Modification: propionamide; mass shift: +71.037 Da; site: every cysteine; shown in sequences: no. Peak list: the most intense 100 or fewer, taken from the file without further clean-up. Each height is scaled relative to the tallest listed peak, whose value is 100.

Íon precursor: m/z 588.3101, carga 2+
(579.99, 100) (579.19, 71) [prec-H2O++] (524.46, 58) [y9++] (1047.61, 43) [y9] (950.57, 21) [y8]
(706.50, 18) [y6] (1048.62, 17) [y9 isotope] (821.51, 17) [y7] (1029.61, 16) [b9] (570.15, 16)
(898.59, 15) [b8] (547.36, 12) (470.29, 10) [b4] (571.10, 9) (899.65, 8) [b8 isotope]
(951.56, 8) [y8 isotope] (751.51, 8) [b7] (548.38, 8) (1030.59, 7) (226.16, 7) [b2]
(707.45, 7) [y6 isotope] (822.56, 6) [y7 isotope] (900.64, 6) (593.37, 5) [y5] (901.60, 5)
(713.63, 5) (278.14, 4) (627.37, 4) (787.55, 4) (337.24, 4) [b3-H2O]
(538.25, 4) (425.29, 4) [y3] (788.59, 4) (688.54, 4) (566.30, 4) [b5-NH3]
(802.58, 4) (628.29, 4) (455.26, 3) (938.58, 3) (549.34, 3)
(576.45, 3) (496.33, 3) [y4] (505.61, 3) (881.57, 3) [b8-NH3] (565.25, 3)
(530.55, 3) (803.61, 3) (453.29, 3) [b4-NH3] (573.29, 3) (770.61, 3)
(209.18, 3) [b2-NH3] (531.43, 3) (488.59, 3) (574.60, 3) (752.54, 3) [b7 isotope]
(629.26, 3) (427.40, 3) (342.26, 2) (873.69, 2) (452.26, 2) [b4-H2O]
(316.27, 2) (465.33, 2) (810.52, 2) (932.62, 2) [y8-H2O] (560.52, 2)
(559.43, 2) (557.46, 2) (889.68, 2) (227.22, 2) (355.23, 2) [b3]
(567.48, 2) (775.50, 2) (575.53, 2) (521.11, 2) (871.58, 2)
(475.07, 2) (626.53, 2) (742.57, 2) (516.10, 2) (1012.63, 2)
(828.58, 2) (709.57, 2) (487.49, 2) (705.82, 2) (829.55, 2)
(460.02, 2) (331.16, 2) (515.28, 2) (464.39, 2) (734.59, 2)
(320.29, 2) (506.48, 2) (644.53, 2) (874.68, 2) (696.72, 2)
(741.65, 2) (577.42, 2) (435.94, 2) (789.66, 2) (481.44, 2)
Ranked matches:
- KPEDLPAFMK (confidence 99%)
Chemical formula: C54H86N12O15S
Calculated mass: 1174.6056 Da
Mass error: +0.0 ppm
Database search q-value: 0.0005
Neutral mass: 1174.606 Da

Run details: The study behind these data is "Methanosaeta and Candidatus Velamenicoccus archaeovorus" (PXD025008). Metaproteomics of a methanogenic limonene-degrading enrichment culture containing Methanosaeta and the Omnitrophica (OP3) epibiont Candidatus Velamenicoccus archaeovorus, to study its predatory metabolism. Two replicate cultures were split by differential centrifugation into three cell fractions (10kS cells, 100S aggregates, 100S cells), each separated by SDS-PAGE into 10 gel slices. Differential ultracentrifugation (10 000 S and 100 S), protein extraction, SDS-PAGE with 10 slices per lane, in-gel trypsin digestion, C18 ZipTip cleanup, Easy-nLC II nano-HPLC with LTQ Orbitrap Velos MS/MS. Experimental condition: run type: fraction series; organism: Methanosaeta and Candidatus Velamenicoccus archaeovorus (enrichment culture); material: cells; medium: methanogenic medium with limonene as carbon source; extract: 10 000 S pellet (10kS cells); fraction: gel slice 10. Proteolysis: trypsin. The instrument in this experiment was LTQ Orbitrap Velos; ions were fragmented by CID. MS2 resolution: low (0.5 m/z tolerance).